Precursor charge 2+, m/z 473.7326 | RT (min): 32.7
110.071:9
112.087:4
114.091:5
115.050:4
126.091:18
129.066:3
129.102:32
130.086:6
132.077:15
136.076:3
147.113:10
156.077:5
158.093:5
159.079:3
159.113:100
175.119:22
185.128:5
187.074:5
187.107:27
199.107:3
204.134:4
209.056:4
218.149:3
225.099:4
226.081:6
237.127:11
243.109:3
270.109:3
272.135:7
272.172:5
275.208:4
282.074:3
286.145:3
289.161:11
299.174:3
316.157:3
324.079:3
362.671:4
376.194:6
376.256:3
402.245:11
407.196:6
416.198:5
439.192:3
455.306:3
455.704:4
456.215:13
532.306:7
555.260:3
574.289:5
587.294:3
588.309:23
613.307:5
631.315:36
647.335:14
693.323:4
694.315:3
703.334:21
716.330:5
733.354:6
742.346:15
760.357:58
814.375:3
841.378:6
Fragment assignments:
y1 +R	175.119
y2 +N	289.161
y3 +S	376.194
y4 2+ +P	237.127
y5 +T	574.289
y6 +G	631.315
y7 +E	760.357
b2 +SV	187.107
y1-NH3	158.093
y2-NH3	272.135
y6-H2O	613.307
y7-H2O	742.346
a2	159.113
internal TP	199.107
Imm-R-NH3	112.087
Potential peptides: {"SVEGTPSNR": "99%"}
Calculated mass: 945.4516 Da
Precursor mass error: -1.0 ppm
Bonds covered: 7 of 8
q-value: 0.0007
Organism: Mus musculus
Order not fixed by the main ion series: S1-V2

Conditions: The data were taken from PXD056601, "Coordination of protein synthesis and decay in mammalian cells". The sample was taken from Mus musculus. The digestion used trypsin. Fragmentation by HCD; spectra measured on Orbitrap Exploris 480.